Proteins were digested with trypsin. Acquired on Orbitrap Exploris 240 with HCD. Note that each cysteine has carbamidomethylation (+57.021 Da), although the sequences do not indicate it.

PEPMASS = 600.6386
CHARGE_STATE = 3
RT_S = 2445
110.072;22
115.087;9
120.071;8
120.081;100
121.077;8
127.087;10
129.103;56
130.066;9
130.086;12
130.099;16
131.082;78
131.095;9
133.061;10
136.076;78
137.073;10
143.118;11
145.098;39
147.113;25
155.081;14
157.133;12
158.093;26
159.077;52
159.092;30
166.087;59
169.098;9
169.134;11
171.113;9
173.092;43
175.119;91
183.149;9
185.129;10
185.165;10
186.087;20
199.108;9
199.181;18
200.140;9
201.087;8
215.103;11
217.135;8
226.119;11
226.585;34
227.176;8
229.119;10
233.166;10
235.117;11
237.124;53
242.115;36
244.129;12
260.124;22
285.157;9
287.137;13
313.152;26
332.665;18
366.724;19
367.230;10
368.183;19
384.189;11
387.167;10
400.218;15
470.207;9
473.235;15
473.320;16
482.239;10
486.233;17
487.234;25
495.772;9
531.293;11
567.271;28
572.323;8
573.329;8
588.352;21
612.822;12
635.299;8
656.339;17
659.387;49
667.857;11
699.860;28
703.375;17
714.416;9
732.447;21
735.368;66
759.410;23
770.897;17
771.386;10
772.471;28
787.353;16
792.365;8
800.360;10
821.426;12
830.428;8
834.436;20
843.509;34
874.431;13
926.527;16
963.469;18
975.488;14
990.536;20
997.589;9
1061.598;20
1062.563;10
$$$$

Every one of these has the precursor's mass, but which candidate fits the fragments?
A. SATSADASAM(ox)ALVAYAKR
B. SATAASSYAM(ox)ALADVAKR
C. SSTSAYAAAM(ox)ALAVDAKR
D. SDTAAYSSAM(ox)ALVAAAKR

(B)
How many b and y ions does each candidate match? 5 for A, 18 for B, 9 for C and 1 for D.

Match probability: 0.99
Ions assigned: 175.119 y(1); 131.082 a(2); 136.076 immonium Y; 735.368 y(14)++; 159.077 b(2); 659.387 y(6); 242.115 b(3)-H2O; 843.509 y(8); 699.860 y(13)++; 772.471 y(7); 158.093 y(1)-NH3; 313.152 b(4)-H2O; 260.124 b(3); 588.352 y(5); 990.536 y(9); 1061.598 y(10); 656.339 y(12)++; 703.375 y(14)-CH4SO++; 770.897 y(15)++; 473.320 y(4); 612.822 y(11)++; 244.129 int ATA; 821.426 y(16)++; 667.857 y(13)-CH4SO++; 226.119 int ATA-H2O; 384.189 b(5)-H2O; 531.293 y(10)++; 495.772 y(9)++; 792.365 b(9)-H2O